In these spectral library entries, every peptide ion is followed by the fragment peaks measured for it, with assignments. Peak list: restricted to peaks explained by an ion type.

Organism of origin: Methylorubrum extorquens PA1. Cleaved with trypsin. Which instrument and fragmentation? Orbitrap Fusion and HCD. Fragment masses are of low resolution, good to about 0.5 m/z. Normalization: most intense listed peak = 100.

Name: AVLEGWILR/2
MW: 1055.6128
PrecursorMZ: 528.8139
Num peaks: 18
143.14 100 a2
159.09 6 immonium W
171.12 69 b2
175.09 18 y1
284.14 15 b3
288.23 14 y2
384.38 4 y3-NH3
401.24 8 y3
413.29 9 b4
443.75 10 y7(2+)
587.42 11 y4
644.48 93 y5
645.49 16 y5+i
755.38 7 y6-H2O
773.56 66 y6
774.43 20 y6+i
886.58 79 y7
887.44 19 y7+i
Match probability: 0.99

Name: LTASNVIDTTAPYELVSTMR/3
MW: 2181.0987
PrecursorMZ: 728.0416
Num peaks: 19
215.25 32 b2
268.29 17 b3-H2O
407.37 16 y3
494.28 69 y4
548.48 100 y9(2+)
568.45 19 b6-H2O
569.41 28 b6-NH3
586.47 52 b6
593.38 61 y5
594.44 19 y5+i
706.48 66 y6
707.43 18 y6+i
733.61 18 y13-H2O(2+)
796.55 17 b8-H2O
814.66 17 b8
835.54 62 y7
998.63 20 y8
1095.72 93 y9
1096.55 74 y9+i
Match probability: 0.99